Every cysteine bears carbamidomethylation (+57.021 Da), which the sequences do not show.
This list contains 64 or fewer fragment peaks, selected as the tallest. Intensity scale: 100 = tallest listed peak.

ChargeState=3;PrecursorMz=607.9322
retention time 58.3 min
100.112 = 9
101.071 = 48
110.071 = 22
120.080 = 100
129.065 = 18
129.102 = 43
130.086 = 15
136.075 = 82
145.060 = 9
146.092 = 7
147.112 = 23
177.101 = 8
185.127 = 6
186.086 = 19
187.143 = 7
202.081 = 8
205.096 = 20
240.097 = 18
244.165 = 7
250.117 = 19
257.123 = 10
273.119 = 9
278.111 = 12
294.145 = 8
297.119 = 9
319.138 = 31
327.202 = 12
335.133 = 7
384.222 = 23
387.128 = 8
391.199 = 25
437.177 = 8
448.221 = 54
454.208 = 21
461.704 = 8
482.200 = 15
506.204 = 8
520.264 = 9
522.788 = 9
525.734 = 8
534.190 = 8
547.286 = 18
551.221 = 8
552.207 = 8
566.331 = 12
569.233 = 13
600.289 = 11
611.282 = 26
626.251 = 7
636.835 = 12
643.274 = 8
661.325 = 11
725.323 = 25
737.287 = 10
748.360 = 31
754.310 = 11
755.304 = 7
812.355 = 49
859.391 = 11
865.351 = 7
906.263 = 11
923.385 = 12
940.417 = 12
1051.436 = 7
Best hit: FGNYSGQQQSNYGPM[+15.9949]K
Assignment confidence: confident
Runners-up: -
Modified residues: oxidation on M15
Calculated mass: 1820.7788 Da
Precursor error: -2.2 ppm
Intensity explained: 79%
Backbone bonds with an ion: 14 of 15
Species: Homo sapiens
Observed mass: 1820.775 Da
Residues whose order the peaks leave open: F1-G2
Marked peaks: 120.08 [Imm-F]; 136.08 [Imm-Y]; 448.22 [y(4)]; 812.36 [y(7)]; 101.07 [Imm-Q]; 129.10 [y(1)-H2O]; 319.14 [b(3)]; 748.36 [y(7)-CH4SO]; 611.28 [y(5)]; 391.20 [y(3)]; 725.32 [y(6)]; 147.11 [y(1)]; 384.22 [y(4)-CH4SO]; 454.21 [a(4)]; 205.10 [b(2)]; 250.12 [internal-NY-CO]; 186.09 [internal-GQ]; 547.29 [y(5)-CH4SO]; 130.09 [y(1)-NH3]; 482.20 [b(4)]; 569.23 [b(5)]; 923.39 [y(8)-NH3]; 278.11 [internal-NY]; 327.20 [y(3)-CH4SO]; 940.42 [y(8)]; 661.33 [y(6)-CH4SO]; 754.31 [b(7)]; 257.12 [internal-QQ]; 737.29 [b(7)-NH3]; 273.12 [internal-SGQ]; 145.06 [internal-SG]; 525.73 [y(9)-H2O^2+]; 294.15 [y(2)]; 202.08 [internal-SN]; 552.21 [b(5)-NH3]; 177.10 [a(2)]; 461.70 [y(8)-H2O^2+]; 551.22 [b(5)-H2O]; 626.25 [b(6)]; 1051.44 [y(9)-NH3]; 335.13 [internal-GNY]

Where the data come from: Sample: Homo sapiens. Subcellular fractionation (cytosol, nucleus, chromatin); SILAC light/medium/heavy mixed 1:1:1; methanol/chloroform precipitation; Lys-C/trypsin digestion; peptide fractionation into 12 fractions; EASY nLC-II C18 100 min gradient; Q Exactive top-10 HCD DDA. Recorded for this sample: material: cultured cells; method: SILAC triplex (light, medium, heavy), Q Exactive HCD DDA; mixed cell types: embryonic stem cells, embryonic stem cell-derived MSC, bone marrow-derived MSC; extract: chromatin-bound protein fraction; fraction: 11. Which fragmentation method? HCD.